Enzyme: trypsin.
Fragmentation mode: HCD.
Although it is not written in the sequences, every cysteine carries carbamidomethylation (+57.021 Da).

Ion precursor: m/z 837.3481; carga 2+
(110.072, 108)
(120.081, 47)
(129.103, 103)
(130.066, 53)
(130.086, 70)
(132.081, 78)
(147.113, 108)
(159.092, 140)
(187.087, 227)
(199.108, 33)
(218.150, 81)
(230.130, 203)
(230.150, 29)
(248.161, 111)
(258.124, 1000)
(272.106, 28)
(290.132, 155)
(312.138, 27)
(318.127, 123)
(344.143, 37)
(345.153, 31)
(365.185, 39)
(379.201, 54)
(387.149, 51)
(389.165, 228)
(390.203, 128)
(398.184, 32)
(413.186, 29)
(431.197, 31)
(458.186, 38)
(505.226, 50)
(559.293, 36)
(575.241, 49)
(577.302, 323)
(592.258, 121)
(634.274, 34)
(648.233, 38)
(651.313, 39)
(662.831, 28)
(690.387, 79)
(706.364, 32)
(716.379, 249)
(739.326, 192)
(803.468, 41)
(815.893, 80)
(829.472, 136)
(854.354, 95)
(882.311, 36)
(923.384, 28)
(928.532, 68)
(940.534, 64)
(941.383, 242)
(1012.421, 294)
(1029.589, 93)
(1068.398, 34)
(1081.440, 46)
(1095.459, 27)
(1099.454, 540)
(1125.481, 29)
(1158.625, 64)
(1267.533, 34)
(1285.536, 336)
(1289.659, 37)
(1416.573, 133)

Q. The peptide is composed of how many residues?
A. It has 15 residues.

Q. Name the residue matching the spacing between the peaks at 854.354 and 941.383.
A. The spacing comes out at 87.029. That corresponds to serine (S), residue mass 87.032.

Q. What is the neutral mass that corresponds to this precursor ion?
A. Using (m/z − 1.00728) × 2, the mass is 1672.682 Da.

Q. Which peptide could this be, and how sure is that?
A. AWMWSASDFSDGDAK (confidence 99%)

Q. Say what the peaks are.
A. 120.081 (imm(F)); 129.103 (y1-H2O); 130.086 (y1-NH3); 147.113 (y1); 159.092 (imm(W)); 218.150 (y2); 230.130 (a2); 258.124 (b2); 290.132 (internal WM-CO); 318.127 (internal WM); 345.153 (internal WSA); 389.165 (b3); 505.226 (y5); 575.241 (b4); 592.258 (y6); 739.326 (y7); 854.354 (y8); 941.383 (y9); 1012.421 (y10); 1081.440 (y11-H2O); 1099.454 (y11); 1267.533 (y12-H2O); 1285.536 (y12); 1416.573 (y13)

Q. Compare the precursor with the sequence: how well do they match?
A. From the calculated m/z, 837.3487, an error of -0.7 ppm follows.